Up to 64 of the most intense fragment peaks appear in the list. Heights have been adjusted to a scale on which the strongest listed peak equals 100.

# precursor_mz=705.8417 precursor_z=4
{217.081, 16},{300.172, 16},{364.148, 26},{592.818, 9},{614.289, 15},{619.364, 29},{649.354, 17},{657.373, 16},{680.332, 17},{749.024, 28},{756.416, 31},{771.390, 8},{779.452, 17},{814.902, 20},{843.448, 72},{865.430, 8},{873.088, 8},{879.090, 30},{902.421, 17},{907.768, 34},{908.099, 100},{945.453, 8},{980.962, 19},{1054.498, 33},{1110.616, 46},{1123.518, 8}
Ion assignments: y(5) 619.364, y(6) 756.416, y(7) 843.448, y(10)(2+) 592.818, y(11)(2+) 649.354, y(13)(2+) 771.390, y(14)(2+) 814.902, y(15)(2+) 865.430, y(16)(2+) 945.453, y(17)(2+) 980.962, y(18)(2+) 1054.498, y(19)(3+) 749.024, y(23)(3+) 907.768, y(7)-CH4SO 779.452, int(SE) 217.081, int(SEF) 364.148, y(23)(3+) iso1 908.099
Sequences that fit: {"VSEFIHFAC[Carbamidomethyl]TSEDINNLSHALM[Oxidation]LR": "99%"}
Modified residues: carbamidomethylation on C9 and oxidation on M22
Chemical formula: C122H190N34O39S2
Calculated monoisotopic mass: 2819.3371 Da
Precursor mass error: +0.2 ppm
Bond coverage: 13 of 23
Neutral mass: 2819.338 Da
Residues whose order the peaks leave open: S2-I5, E12-D13, N15-L17, A20-R24

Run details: The material is from Pseudomonas putida KT2440. Sample conditions: strain: PaW85 (KT2440 isogenic); material: whole cells; genotype: wild type; medium: M9 glucose + casamino acids; time: mid-log phase. The proteins had been digested by trypsin. Instrument of acquisition: LTQ Orbitrap XL.